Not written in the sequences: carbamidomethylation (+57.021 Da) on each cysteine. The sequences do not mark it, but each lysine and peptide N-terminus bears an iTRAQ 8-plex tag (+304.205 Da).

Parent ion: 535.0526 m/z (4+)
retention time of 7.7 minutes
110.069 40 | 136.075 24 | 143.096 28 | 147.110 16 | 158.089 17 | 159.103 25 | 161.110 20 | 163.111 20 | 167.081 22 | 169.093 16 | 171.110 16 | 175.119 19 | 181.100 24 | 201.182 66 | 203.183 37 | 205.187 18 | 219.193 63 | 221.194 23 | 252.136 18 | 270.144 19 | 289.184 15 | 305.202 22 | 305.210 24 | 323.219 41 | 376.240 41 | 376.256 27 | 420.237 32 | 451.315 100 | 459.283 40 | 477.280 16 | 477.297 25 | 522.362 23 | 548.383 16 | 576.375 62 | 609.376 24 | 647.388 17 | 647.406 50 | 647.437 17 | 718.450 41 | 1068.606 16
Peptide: ATVAAPTAAPSTNASAK
P(correct): 0.99
Monoisotopic mass: 2136.2000 Da | Intensity explained: 34% | Bonds covered: 8 of 16
Peak identities:
110.069 40 (?) | 136.075 24 (?) | 143.096 28 (?) | 147.110 16 (?) | 158.089 17 (?) | 159.103 25 (?) | 161.110 20 (?) | 163.111 20 (?) | 167.081 22 (?) | 169.093 16 (?) | 171.110 16 (?) | 175.119 19 (?) | 181.100 24 (?) | 201.182 66 (?) | 203.183 37 (?) | 205.187 18 (?) | 219.193 63 (?) | 221.194 23 (?) | 252.136 18 (?) | 270.144 19 (?) | 289.184 15 (?) | 305.202 22 (y3^2+) | 305.210 24 (?) | 323.219 41 (?) | 376.240 41 (?) | 376.256 27 (b1) | 420.237 32 (?) | 451.315 100 (y1) | 459.283 40 (b2-H2O) | 477.280 16 (?) | 477.297 25 (b2) | 522.362 23 (y2) | 548.383 16 (a3) | 576.375 62 (b3) | 609.376 24 (?) | 647.388 17 (?) | 647.406 50 (b4) | 647.437 17 (?) | 718.450 41 (b5) | 1068.606 16 (?)

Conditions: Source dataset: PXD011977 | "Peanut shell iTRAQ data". Derived from Arachis hypogaea. The sample: run type: fraction series; material: shell; extract: high-pH reversed-phase peptide fraction; itraq channels: mixed treatment conditions. Peptides were produced with trypsin as the protease. The mass spectrometer was TripleTOF 5600.